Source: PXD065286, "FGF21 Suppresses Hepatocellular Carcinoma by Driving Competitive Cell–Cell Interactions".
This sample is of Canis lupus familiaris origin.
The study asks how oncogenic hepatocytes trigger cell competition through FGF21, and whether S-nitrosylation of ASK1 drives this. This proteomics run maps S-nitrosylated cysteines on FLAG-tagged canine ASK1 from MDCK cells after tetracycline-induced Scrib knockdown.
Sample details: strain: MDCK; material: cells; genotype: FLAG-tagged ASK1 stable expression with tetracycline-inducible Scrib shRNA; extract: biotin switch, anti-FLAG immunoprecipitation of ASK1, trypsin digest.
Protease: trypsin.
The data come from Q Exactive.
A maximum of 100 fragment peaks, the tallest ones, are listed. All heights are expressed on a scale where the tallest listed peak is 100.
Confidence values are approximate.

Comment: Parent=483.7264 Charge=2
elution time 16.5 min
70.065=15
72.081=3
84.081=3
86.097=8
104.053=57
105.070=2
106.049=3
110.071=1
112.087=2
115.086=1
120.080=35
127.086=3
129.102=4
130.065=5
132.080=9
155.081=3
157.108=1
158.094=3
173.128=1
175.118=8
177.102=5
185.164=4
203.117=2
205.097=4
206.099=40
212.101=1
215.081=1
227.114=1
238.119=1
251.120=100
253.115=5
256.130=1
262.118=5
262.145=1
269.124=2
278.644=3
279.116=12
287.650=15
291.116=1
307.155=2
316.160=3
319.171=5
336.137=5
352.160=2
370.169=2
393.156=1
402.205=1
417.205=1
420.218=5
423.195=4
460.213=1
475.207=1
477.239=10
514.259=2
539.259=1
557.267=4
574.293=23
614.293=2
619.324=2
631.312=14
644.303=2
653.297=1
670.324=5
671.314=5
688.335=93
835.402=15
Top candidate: MFGGPGTGSR (99%)
Modifications: none
Elemental formula: C40H63N13O13S
Calculated mass: 965.4389 Da
Error: -0.7 ppm
Bonds covered: 8 of 9
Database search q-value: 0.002
Species: Canis lupus
Stretches of unproven order: G8-S9
Fragment assignments: 70.07 = immonium P; 104.05 = immonium M; 112.09 = immonium R-NH3; 120.08 = immonium F; 127.09 = int GP-CO; 155.08 = int GP; 157.11 = y1-H2O; 158.09 = y1-NH3; 175.12 = y1; 177.10 = int FG-CO; 205.10 = int FG; 212.10 = int GGP; 238.12 = int PGT-H2O; 251.12 = a2; 256.13 = int PGT; 262.12 = int FGG; 269.12 = int GGPG; 278.64 = y6-H2O^2; 279.12 = b2; 287.65 = y6^2; 307.16 = y7-H2O^2; 316.16 = y7^2; 319.17 = y3; 336.14 = b3; 393.16 = b4; 402.21 = y4-H2O; 420.22 = y4; 460.21 = y5-NH3; 475.21 = precursor-NH3^2; 477.24 = y5; 557.27 = y6-NH3; 574.29 = y6; 614.29 = y7-NH3; 631.31 = y7; 670.32 = y8-H2O; 671.31 = y8-NH3; 688.34 = y8; 835.40 = y9